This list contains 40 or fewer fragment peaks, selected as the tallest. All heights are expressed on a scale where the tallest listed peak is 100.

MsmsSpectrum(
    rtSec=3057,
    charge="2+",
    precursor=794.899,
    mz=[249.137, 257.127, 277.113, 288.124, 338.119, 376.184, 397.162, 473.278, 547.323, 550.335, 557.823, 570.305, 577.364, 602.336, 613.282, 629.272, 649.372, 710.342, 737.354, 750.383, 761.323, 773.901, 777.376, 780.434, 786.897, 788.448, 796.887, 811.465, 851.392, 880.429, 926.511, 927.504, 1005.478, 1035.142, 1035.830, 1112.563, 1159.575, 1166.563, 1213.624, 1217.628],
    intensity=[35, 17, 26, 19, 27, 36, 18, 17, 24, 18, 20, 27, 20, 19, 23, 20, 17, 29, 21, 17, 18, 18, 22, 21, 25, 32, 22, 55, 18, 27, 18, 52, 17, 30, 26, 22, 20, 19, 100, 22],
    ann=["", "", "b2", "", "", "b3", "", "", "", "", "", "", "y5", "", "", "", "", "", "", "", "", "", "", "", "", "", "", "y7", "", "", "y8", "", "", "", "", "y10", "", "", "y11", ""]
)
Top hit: FEVTGEDSFIFGLK (very likely, 90%)
Order not fixed by the main ion series: F1-E2, G5-E6, S8-F9, I10-K14

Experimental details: The sample was obtained from Flavobacterium johnsoniae. Protein cleavage by trypsin. Run on timsTOF Pro.